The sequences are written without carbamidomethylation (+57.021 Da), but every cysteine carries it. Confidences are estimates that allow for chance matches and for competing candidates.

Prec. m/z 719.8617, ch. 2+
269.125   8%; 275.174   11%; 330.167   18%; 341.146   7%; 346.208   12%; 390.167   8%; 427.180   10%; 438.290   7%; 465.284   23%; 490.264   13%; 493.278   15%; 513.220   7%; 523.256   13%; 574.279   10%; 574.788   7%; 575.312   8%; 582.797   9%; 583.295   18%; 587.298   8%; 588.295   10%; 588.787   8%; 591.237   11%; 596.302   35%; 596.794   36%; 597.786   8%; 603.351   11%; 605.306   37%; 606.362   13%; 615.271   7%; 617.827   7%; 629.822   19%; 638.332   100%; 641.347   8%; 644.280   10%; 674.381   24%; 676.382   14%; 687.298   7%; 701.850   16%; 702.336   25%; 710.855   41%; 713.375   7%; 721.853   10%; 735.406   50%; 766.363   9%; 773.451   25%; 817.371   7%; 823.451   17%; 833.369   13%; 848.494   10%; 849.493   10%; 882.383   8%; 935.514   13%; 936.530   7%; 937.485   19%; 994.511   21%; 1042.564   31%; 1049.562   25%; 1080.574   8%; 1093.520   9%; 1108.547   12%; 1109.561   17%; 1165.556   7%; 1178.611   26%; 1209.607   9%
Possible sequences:
* YPENSIELFAQK, probability 0.99
Mods: none | Formula: C66H99N15O21 | Bond coverage: 10 of 11 | Peptide ends: one end was not made by the enzyme | Order not fixed by the main ion series: Q11-K12
Peaks accounted for:
y2: 275.174
internal SIE: 330.167
internal PEN: 341.146
y3: 346.208
b3: 390.167
y4: 493.278
b5: 591.237
y5: 606.362
y11-NH3(2+): 629.822
y11(2+): 638.332
b6-NH3: 687.298
parent-H2O(2+): 710.855
y6: 735.406
b7: 833.369
y7: 848.494
y7 13C: 849.493
y8: 935.514
y9: 1049.562
b9: 1093.520
y10: 1178.611

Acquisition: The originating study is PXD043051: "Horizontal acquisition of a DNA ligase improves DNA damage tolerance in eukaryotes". Organism: Adineta vaga. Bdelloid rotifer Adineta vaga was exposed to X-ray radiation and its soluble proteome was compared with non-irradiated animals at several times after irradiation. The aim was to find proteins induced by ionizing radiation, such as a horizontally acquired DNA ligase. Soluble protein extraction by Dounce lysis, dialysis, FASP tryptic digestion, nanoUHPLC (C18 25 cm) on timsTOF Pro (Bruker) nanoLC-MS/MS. Cleaved with trypsin. Spectra were acquired on timsTOF Pro.